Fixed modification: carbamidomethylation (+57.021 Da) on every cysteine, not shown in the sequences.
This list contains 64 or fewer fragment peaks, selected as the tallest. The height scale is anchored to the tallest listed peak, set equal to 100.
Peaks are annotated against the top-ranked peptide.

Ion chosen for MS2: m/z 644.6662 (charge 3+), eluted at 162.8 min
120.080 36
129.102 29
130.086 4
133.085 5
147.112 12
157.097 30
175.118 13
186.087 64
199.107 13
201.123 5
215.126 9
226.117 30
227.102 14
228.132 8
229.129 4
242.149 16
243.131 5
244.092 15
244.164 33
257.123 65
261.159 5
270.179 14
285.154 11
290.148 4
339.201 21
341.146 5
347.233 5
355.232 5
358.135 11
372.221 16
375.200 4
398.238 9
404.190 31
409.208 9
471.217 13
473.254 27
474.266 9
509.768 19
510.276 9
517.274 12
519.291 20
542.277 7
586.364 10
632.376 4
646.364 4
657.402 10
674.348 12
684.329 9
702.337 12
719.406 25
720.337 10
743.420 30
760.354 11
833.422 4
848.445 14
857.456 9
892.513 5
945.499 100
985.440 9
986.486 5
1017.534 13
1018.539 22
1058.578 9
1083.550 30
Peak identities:
y1	147.112
y2	244.164
y4	372.221
y5	519.291
y6	632.376
y7	719.406
y8	848.445
y9	945.499
y9^2+	473.254
y10	1058.578
b2	186.087
b3	257.123
b4	404.190
b5	517.274
b7	760.354
y1-18	129.102
y1-17	130.086
a3	229.129
int(PE-28)	199.107
int(SI)	201.123
int(GAP)	226.117
int(PE)	227.102
int(LN)	228.132
int(NE)	244.092
int(FL)	261.159
int(AAF)	290.148
int(NEN)	358.135
int(FLN)	375.200
int(LNEN)	471.217
F immonium	120.080
Sequence: (+43.01)-AAAFLNENLPESIFGAPK 0.99
Modifications: carbamylation on the N-terminus
Monoisotopic mass: 1930.9789 Da
Precursor error: -1.1 ppm
Intensity explained: 62%
Source protein: Splicing factor 3B subunit 3 (SF3B3, Q15393)
Species: Homo sapiens
Neutral mass: 1930.977 Da

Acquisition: Species of origin: Homo sapiens. Experimental condition: run type: fraction series; strain: HEK293; material: cells; dose: 1 mg peptide; fraction: 01. Fragmented using HCD.